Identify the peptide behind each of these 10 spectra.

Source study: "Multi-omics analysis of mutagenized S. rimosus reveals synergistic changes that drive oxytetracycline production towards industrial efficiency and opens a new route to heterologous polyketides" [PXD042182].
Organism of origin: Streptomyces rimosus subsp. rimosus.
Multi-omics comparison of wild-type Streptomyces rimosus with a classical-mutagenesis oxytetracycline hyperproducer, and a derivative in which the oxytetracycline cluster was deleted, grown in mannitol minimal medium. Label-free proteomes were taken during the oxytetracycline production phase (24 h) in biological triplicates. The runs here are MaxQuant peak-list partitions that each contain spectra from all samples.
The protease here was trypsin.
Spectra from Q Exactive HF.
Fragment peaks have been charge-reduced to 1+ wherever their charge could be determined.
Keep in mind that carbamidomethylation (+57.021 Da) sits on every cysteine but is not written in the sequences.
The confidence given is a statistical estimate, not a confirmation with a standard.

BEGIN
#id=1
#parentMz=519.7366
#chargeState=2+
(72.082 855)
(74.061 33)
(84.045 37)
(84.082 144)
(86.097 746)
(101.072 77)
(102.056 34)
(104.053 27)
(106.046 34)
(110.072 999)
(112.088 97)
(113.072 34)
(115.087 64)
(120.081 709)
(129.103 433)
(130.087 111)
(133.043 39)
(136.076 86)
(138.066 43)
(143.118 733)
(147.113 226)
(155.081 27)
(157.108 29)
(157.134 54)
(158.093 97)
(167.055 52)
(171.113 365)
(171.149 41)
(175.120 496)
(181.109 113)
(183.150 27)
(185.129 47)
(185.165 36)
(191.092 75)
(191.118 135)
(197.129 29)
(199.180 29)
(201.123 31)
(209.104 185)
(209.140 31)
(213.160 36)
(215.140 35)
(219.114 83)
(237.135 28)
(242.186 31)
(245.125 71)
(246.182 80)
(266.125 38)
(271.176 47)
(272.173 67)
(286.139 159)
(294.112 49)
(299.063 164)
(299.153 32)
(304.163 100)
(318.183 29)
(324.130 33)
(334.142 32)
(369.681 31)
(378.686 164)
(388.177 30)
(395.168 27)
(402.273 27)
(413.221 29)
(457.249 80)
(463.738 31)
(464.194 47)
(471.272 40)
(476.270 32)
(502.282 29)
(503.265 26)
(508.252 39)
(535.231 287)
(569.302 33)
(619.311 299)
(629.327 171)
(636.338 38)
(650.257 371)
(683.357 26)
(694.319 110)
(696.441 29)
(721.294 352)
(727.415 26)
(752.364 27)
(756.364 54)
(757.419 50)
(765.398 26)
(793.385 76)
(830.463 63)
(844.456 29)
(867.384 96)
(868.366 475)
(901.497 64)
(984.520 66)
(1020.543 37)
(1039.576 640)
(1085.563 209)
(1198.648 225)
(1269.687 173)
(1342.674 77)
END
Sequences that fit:
* AVFADACER, probability 99%
Ions assigned:
m/z 175.120: y1
m/z 304.163: y2
m/z 464.194: y3
m/z 535.231: y4
m/z 650.257: y5
m/z 721.294: y6
m/z 868.366: y7
m/z 171.113: b2
m/z 318.183: b3
m/z 157.108: y1-H2O
m/z 158.093: y1-NH3
m/z 143.118: a2
m/z 334.142: int(FAD)
m/z 72.082: immonium V
m/z 84.045: immonium E-H2O
m/z 102.056: immonium E
m/z 112.088: immonium R-NH3
m/z 120.081: immonium F
m/z 133.043: immonium C(cam)

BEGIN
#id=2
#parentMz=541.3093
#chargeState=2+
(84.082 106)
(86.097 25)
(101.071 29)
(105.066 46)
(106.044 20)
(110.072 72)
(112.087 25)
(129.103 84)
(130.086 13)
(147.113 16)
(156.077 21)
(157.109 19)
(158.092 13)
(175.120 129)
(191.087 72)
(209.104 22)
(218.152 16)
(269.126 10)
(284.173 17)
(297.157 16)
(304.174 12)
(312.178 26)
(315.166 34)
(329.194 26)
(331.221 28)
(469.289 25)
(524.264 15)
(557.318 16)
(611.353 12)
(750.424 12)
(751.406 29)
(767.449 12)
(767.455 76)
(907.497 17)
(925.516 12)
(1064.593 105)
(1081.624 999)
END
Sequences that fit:
* KGEPLPERR, probability 90%
Ions assigned:
m/z 175.120: y1
m/z 331.221: y2
m/z 557.318: y4
m/z 767.449: y6
m/z 315.166: b3
m/z 751.406: b7
m/z 907.497: b8
m/z 157.109: y1-H2O
m/z 158.092: y1-NH3
m/z 750.424: y6-NH3
m/z 297.157: b3-H2O
m/z 84.082: immonium K-NH3
m/z 86.097: immonium L/I
m/z 112.087: immonium R-NH3

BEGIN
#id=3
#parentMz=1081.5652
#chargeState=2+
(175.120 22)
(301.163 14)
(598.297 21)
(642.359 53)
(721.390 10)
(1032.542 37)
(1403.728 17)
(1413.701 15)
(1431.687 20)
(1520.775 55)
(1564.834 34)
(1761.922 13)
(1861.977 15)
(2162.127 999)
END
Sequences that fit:
* SGRPAEPGIEQVALDAAVPER, probability 90%
Ions assigned:
m/z 175.120: y1
m/z 642.359: y6
m/z 1564.834: y15
m/z 1861.977: y18
m/z 301.163: b3
m/z 598.297: b6
m/z 1520.775: b15
m/z 1761.922: b18
m/z 2162.127: parent

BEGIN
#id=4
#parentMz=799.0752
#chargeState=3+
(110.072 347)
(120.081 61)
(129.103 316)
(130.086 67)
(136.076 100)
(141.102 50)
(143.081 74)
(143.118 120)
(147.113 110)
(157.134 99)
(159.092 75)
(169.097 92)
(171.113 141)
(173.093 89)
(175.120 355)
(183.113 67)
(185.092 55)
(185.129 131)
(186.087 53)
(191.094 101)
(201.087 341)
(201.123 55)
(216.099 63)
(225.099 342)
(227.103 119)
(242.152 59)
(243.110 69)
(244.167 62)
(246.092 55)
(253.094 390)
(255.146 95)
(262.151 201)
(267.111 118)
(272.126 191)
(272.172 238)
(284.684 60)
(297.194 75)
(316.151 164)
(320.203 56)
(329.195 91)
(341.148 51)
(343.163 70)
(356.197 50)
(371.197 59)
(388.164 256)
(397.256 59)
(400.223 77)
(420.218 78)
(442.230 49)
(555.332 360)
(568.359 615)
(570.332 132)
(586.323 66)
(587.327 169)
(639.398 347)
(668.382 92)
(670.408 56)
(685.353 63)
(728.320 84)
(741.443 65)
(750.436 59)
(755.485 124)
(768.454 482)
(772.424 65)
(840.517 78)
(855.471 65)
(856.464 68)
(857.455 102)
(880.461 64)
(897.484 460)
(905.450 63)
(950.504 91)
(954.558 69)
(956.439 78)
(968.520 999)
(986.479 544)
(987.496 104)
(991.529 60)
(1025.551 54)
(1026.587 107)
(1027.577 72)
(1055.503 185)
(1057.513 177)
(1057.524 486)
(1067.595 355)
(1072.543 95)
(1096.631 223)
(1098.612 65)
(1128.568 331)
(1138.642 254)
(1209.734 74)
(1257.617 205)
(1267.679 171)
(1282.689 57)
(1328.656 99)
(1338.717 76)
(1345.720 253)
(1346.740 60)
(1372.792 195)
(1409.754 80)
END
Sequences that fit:
* KAEAAVDTAEAAEAVAEEAPAKPR, probability 99%
Ions assigned:
m/z 175.120: y1
m/z 272.172: y2
m/z 568.359: y5
m/z 284.684: y5++
m/z 639.398: y6
m/z 320.203: y6++
m/z 768.454: y7
m/z 897.484: y8
m/z 968.520: y9
m/z 1067.595: y10
m/z 1138.642: y11
m/z 1267.679: y12
m/z 1338.717: y13
m/z 1409.754: y14
m/z 400.223: b4
m/z 570.332: b6
m/z 685.353: b7
m/z 857.455: b9
m/z 986.479: b10
m/z 1057.513: b11
m/z 1128.568: b12
m/z 1257.617: b13
m/z 1328.656: b14
m/z 255.146: y2-NH3
m/z 750.436: y7-H2O
m/z 880.461: y8-NH3
m/z 950.504: y9-H2O
m/z 183.113: b2-NH3
m/z 420.218: b9-H2O++
m/z 905.450: b19-H2O++
m/z 242.152: int(AAV)
m/z 272.126: int(AEA)
m/z 297.194: int(PAK)
m/z 316.151: int(VDT)
m/z 343.163: int(AEAA)
m/z 371.197: int(EAAV)

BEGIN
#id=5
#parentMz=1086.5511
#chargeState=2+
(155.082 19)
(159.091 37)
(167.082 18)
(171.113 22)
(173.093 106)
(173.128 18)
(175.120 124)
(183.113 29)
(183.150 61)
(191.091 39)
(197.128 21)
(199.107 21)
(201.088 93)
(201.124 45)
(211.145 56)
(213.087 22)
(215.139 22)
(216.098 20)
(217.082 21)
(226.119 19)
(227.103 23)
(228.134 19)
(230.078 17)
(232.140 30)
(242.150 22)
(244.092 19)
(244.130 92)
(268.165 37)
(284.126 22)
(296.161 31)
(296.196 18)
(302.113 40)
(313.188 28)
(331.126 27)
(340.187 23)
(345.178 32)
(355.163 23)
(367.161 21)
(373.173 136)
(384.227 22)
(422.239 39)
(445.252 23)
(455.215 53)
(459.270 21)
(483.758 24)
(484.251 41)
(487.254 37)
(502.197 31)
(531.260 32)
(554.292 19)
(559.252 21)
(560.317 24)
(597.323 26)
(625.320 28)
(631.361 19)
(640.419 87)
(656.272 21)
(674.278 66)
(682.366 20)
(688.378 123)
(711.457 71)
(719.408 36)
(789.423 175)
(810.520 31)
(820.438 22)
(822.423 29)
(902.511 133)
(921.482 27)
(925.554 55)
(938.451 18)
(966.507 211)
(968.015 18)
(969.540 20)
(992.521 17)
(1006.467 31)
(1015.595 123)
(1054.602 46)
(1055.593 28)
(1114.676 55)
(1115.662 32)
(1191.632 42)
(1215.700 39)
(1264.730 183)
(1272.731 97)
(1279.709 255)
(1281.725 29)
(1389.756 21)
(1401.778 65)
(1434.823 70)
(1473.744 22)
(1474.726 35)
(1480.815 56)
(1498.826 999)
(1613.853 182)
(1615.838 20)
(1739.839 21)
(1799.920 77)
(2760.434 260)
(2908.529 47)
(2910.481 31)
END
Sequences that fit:
* TAAEWDPEGTVLLTGATGGLGR, probability 99%
Ions assigned:
m/z 175.120: y1
m/z 232.140: y2
m/z 459.270: y5
m/z 560.317: y6
m/z 631.361: y7
m/z 688.378: y8
m/z 789.423: y9
m/z 902.511: y10
m/z 1015.595: y11
m/z 1215.700: y13
m/z 1272.731: y14
m/z 1401.778: y15
m/z 1498.826: y16
m/z 1613.853: y17
m/z 1799.920: y18
m/z 173.093: b2
m/z 244.130: b3
m/z 373.173: b4
m/z 559.252: b5
m/z 674.278: b6
m/z 1480.815: y16-H2O
m/z 155.082: b2-H2O
m/z 226.119: b3-H2O
m/z 355.163: b4-H2O
m/z 656.272: b6-H2O
m/z 345.178: a4
m/z 531.260: a5
m/z 171.113: int(GL)
m/z 173.128: int(TV-CO)
m/z 183.113: int(TV-H2O)
m/z 197.128: int(LT-H2O)
m/z 199.107: int(PE-CO)
m/z 201.088: int(AE)
m/z 201.124: int(TV)
m/z 213.087: int(DP)
m/z 215.139: int(LT)
m/z 216.098: int(TGG)
m/z 227.103: int(PE)
m/z 228.134: int(GGL)
m/z 284.126: int(PEG)
m/z 302.113: int(WD)
m/z 502.197: int(AEWD)
m/z 597.323: int(PEGTVL)
m/z 159.091: immonium W

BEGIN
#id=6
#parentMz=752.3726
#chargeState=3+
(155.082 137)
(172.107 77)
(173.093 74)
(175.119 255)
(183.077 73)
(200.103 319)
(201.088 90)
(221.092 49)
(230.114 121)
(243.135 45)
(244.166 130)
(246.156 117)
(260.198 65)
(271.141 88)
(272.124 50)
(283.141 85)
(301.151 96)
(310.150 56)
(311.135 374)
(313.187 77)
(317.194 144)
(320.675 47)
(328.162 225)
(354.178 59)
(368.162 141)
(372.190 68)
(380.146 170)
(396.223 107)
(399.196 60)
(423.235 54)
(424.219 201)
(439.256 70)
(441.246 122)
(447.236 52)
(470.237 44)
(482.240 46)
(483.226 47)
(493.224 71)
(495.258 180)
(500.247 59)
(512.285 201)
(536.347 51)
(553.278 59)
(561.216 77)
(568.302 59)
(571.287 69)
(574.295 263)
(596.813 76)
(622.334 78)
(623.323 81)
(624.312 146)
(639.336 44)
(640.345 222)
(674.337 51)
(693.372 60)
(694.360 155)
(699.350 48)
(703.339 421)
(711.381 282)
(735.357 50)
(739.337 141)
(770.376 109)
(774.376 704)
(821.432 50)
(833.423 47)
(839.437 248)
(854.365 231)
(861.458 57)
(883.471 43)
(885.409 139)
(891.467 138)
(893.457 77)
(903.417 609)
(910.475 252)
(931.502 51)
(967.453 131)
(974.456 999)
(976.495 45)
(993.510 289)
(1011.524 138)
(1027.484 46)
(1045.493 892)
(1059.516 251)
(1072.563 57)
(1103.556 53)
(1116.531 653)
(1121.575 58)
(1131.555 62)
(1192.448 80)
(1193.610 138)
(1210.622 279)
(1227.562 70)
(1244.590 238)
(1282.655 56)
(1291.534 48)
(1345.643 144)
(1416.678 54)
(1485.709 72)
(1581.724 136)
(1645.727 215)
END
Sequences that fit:
* QAQIAQAQATQAAAEAEQEAAR, probability 99%
Ions assigned:
m/z 175.119: y1
m/z 246.156: y2
m/z 317.194: y3
m/z 574.295: y5
m/z 703.339: y6
m/z 774.376: y7
m/z 903.417: y8
m/z 974.456: y9
m/z 1045.493: y10
m/z 1116.531: y11
m/z 1244.590: y12
m/z 1345.643: y13
m/z 1416.678: y14
m/z 200.103: b2
m/z 328.162: b3
m/z 441.246: b4
m/z 512.285: b5
m/z 640.345: b6
m/z 711.381: b7
m/z 839.437: b8
m/z 910.475: b9
m/z 1011.524: b10
m/z 1210.622: b12
m/z 885.409: y8-H2O
m/z 1027.484: y10-H2O
m/z 1227.562: y12-NH3
m/z 183.077: b2-NH3
m/z 310.150: b3-H2O
m/z 311.135: b3-NH3
m/z 423.235: b4-H2O
m/z 424.219: b4-NH3
m/z 495.258: b5-NH3
m/z 622.334: b6-H2O
m/z 693.372: b7-H2O
m/z 694.360: b7-NH3
m/z 821.432: b8-H2O
m/z 893.457: b9-NH3
m/z 993.510: b10-H2O
m/z 1121.575: b11-H2O
m/z 172.107: a2
m/z 155.082: int(AT-H2O)
m/z 173.093: int(AT)
m/z 201.088: int(AE)
m/z 230.114: int(TQ)
m/z 271.141: int(AQA)
m/z 272.124: int(AAE)
m/z 283.141: int(QAT-H2O)
m/z 301.151: int(QAT)
m/z 313.187: int(AQI)
m/z 372.190: int(AQAT)
m/z 399.196: int(AQAQ)

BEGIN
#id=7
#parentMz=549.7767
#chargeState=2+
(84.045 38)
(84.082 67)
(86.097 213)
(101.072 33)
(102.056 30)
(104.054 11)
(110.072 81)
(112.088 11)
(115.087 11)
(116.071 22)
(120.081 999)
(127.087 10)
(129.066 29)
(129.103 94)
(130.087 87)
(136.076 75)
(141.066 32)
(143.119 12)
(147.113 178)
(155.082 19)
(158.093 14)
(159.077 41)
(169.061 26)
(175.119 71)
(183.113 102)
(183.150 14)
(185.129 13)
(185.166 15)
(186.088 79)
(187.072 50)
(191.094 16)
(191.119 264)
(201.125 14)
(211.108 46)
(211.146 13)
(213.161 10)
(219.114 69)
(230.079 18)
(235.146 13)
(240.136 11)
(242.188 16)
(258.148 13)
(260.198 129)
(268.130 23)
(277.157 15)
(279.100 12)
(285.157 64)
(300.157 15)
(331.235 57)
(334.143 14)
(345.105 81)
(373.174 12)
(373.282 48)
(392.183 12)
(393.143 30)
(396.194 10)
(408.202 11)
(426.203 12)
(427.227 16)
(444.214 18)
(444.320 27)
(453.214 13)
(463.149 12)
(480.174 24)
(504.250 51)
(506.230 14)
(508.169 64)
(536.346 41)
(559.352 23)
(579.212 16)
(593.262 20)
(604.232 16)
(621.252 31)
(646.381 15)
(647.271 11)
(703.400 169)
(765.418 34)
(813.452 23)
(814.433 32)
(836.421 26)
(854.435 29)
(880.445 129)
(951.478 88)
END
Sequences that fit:
* FADNDYLLK, probability 99%
Ions assigned:
m/z 147.113: y1
m/z 260.198: y2
m/z 373.282: y3
m/z 536.346: y4
m/z 765.418: y6
m/z 880.445: y7
m/z 951.478: y8
m/z 219.114: b2
m/z 334.143: b3
m/z 129.103: y1-H2O
m/z 130.087: y1-NH3
m/z 242.188: y2-H2O
m/z 191.119: a2
m/z 159.077: int(AD-CO)
m/z 187.072: int(AD)
m/z 230.079: int(DN)
m/z 277.157: int(YL)
m/z 279.100: int(DY)
m/z 345.105: int(DND)
m/z 392.183: int(DYL)
m/z 393.143: int(NDY)
m/z 506.230: int(NDYL)
m/z 508.169: int(DNDY)
m/z 84.082: immonium K-NH3
m/z 86.097: immonium L/I
m/z 120.081: immonium F
m/z 136.076: immonium Y

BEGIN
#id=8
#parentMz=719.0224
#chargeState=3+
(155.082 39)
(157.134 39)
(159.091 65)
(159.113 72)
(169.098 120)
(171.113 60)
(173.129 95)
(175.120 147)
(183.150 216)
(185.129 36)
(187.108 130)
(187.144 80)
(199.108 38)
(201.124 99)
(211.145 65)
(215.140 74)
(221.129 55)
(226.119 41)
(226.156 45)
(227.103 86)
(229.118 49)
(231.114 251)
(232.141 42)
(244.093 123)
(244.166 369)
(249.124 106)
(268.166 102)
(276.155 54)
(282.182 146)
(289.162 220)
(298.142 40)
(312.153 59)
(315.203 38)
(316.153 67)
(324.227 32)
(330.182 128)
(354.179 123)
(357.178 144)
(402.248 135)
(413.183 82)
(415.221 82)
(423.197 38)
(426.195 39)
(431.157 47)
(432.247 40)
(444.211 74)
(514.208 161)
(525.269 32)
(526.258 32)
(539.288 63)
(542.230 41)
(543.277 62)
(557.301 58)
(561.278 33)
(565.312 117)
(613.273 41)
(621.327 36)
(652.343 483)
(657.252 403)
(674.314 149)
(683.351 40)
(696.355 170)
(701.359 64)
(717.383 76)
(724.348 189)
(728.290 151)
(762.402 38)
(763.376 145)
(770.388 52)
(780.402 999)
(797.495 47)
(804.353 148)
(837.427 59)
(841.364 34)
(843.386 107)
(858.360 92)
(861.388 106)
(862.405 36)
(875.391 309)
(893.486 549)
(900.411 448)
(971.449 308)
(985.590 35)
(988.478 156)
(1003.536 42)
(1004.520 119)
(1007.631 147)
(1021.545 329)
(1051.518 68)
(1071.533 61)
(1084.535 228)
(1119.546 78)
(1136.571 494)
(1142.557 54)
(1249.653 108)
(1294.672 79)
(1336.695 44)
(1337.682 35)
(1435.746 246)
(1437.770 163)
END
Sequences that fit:
* FTVPAGQCPIIAPEWEDPK, probability 90%
Ions assigned:
m/z 244.166: y2
m/z 674.314: y5
m/z 900.411: y7
m/z 971.449: y8
m/z 1084.535: y9
m/z 1294.672: y11
m/z 249.124: b2
m/z 701.359: b7
m/z 861.388: b8
m/z 1071.533: b10
m/z 226.156: y2-H2O
m/z 231.114: b2-H2O
m/z 330.182: b3-H2O
m/z 683.351: b7-H2O
m/z 843.386: b8-H2O
m/z 221.129: a2
m/z 226.119: int(PAG)
m/z 268.166: int(VPA)
m/z 282.182: int(IAP)
m/z 298.142: int(APE)
m/z 324.227: int(PII)
m/z 354.179: int(PAGQ)
m/z 413.183: int(PEW)
m/z 431.157: int(WED)
m/z 514.208: int(PAGQC)
m/z 542.230: int(PEWE)
m/z 657.252: int(PEWED)
m/z 159.091: immonium W

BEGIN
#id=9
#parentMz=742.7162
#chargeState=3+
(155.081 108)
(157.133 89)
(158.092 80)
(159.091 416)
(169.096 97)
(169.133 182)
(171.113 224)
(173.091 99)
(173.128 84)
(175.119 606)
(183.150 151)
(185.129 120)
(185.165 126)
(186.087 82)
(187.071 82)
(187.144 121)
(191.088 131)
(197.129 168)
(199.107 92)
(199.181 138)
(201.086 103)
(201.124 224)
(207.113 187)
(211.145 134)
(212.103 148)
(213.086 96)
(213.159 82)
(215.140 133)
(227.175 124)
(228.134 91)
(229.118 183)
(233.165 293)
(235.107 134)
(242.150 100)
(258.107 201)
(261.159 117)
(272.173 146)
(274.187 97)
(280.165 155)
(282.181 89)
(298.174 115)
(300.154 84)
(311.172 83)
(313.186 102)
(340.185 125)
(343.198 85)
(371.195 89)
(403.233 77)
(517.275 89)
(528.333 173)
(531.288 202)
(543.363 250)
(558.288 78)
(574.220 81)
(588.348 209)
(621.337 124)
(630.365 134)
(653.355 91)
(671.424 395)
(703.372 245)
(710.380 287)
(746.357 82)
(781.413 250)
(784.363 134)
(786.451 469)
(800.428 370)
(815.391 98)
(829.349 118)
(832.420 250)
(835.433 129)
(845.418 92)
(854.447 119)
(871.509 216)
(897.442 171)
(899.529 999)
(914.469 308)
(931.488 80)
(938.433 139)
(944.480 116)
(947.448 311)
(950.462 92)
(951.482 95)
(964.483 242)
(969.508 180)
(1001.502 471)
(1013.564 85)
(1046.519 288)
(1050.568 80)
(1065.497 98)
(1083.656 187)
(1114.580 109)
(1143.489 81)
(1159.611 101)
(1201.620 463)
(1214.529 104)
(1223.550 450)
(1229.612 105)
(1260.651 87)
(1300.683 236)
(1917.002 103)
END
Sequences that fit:
* FEDQHATWQAILDQGVLVR, probability 99%
Ions assigned:
m/z 175.119: y1
m/z 274.187: y2
m/z 543.363: y5
m/z 671.424: y6
m/z 786.451: y7
m/z 899.529: y8
m/z 1083.656: y10
m/z 829.349: b7
m/z 1143.489: b9
m/z 1214.529: b10
m/z 158.092: y1-NH3
m/z 313.186: int(QAI)
m/z 159.091: immonium W

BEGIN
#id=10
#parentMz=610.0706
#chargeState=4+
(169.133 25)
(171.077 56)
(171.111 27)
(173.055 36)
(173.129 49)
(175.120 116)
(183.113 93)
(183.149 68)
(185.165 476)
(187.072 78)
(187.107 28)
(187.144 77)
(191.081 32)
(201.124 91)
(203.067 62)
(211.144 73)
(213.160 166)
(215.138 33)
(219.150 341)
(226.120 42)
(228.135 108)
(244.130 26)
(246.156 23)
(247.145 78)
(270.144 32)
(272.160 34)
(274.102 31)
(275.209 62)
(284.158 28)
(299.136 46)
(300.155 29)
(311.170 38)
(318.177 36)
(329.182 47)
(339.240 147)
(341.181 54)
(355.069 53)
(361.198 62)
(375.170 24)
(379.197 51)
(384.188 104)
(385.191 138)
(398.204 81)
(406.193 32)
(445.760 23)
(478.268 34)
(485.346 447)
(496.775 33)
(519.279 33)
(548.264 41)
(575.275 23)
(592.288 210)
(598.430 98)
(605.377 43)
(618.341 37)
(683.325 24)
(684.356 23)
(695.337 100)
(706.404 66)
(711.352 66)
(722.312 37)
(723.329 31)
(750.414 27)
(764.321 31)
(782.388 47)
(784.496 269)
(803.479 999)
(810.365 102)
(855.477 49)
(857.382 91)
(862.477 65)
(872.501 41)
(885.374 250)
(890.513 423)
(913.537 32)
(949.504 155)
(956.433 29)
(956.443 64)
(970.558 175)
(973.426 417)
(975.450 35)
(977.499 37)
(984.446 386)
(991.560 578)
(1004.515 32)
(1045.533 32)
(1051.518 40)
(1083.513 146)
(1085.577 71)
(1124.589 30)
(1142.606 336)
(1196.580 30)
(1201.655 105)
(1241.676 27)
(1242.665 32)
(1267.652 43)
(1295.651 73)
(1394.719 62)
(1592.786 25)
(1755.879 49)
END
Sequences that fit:
* IVSDAPVHDYVVGDGEGEIPLKK, probability 99%
Ions assigned:
m/z 275.209: y2
m/z 485.346: y4
m/z 598.430: y5
m/z 784.496: y7
m/z 913.537: y8
m/z 970.558: y9
m/z 1085.577: y10
m/z 1142.606: y11
m/z 1241.676: y12
m/z 1755.879: y16
m/z 213.160: b2
m/z 1295.651: b12
m/z 1124.589: y11-H2O
m/z 185.165: a2
m/z 274.102: int(SDA)
m/z 300.155: int(GEI)
m/z 339.240: int(PLK)
m/z 711.352: int(PVHDYV)